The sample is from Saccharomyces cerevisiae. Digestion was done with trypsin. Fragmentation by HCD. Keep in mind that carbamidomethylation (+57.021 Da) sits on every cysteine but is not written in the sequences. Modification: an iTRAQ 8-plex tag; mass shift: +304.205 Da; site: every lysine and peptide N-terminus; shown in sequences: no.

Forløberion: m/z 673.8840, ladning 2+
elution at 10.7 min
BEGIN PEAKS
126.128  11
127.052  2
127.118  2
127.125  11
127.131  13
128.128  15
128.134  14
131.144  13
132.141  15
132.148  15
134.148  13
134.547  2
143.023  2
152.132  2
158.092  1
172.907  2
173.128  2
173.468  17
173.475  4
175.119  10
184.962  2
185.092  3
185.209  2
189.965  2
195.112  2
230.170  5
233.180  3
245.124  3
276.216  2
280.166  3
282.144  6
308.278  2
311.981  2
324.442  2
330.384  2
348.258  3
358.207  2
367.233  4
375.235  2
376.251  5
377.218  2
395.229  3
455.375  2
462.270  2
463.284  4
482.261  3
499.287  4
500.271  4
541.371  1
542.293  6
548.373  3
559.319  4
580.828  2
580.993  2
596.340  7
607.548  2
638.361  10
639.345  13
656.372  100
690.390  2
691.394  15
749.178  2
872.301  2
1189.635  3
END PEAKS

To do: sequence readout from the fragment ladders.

With a charge of 2+, the precursor at m/z 673.8840 amounts to 1345.753 Da as a neutral molecule.

Reading the y ions from the C-terminus, with water plus a proton (19.018) as the start:
y1 175.119: +156.101 = R
y3 375.235: +200.116 = possibly L/I + S, or T + V (order not shown)
y4 462.270: +87.035 = S
y5 559.319: +97.049 = P
y6 656.372: +97.053 = P
End of the y ladder to MH+: 690.39 = an open gap

Reading from the N-terminal end, the b series starts at a proton (1.007):
b1 376.251: +375.244 = A with the terminal +304.21
b2 463.284: +87.033 = S
b4 691.394: +228.110 = possibly D + L/I, or E + V, or M + P (order not shown)

Combined: AS[gap 228.110]PPS[gap 200.116]R. These steps give only the mass of each gap.

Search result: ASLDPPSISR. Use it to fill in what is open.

228.110 = LD (calculated 228.111)
200.116 = IS (calculated 200.116)
The peptide's calculated mass is 1345.751 Da.

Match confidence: 0.99
Peak assignments:
158.09 → y1-NH3
175.12 → y1
185.09 → int. PS
195.11 → int. PP
245.12 → y2-NH3
280.17 → y5(2+)
282.14 → int. PPS
348.26 → a1
358.21 → y3-NH3
375.24 → y3
376.25 → b1
395.23 → int. PPSI
462.27 → y4
463.28 → b2
482.26 → int. PPSIS
542.29 → y5-NH3
548.37 → a3
559.32 → y5
638.36 → y6-H2O
639.35 → y6-NH3
656.37 → y6
691.39 → b4